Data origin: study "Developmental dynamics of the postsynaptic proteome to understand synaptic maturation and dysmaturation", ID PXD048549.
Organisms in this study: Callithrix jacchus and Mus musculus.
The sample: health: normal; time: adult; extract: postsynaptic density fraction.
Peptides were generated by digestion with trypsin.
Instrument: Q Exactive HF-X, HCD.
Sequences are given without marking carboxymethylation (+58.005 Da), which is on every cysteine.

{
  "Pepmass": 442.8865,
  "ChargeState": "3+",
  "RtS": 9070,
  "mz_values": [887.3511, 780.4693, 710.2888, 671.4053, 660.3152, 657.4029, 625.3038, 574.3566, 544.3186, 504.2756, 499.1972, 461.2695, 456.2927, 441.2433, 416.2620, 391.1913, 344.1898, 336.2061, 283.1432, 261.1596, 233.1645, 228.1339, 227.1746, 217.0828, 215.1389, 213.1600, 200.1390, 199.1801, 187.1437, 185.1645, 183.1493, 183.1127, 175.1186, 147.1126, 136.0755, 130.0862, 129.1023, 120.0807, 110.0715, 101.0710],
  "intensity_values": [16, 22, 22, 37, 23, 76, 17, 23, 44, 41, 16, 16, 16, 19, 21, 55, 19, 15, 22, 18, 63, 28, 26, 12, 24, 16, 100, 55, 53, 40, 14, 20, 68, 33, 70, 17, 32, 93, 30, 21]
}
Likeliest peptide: ISHCPNILTDR
Probability: 0.99
Modifications: only the fixed ones
Theoretical neutral mass: 1325.6398 Da
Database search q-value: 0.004
Observed mass: 1325.638 Da
Order not shown by the fragments: I1-C4, P5-N6, T9-D10
Annotated peaks:
* 175.1186 = y1
* 391.1913 = y3
* 504.2756 = y4
* 499.1972 = b4
* 710.2888 = b6
* 183.1127 = b2-18
* 110.0715 = immonium H